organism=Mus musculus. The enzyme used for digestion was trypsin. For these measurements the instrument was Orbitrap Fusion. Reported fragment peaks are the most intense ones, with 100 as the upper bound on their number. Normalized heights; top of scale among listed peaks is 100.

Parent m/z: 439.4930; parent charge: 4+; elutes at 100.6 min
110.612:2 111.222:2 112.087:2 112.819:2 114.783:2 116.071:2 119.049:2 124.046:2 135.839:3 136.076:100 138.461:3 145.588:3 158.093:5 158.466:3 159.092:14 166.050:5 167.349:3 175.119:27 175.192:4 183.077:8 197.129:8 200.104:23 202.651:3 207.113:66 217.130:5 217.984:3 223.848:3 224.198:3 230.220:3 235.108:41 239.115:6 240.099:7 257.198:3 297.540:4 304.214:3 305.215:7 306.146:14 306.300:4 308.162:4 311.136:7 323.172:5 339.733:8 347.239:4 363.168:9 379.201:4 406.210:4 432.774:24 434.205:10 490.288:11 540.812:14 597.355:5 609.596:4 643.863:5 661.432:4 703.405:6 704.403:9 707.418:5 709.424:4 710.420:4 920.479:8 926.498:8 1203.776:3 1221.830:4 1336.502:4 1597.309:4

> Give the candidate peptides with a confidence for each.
{"AYAQQLTDWAK(tmtpro)R": 0.99}

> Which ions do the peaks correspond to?
m/z 112.087: imm. R-NH3
m/z 136.076: imm. Y
m/z 158.093: y1-NH3
m/z 159.092: imm. W
m/z 175.119: y1
m/z 200.104: internal-AQ
m/z 207.113: a2
m/z 235.108: b2
m/z 304.214: y2 2+
m/z 305.215: whole tag
m/z 306.146: b3
m/z 339.733: y3 2+
m/z 363.168: internal-YAQ
m/z 406.210: a4
m/z 432.774: y4 2+
m/z 434.205: b4
m/z 490.288: y5 2+
m/z 540.812: y6 2+
m/z 597.355: y7 2+
m/z 661.432: y3-NH3

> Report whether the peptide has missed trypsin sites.
Missed cleavages: 1; C-terminal to K11.

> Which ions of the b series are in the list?
b2, b3 and b4.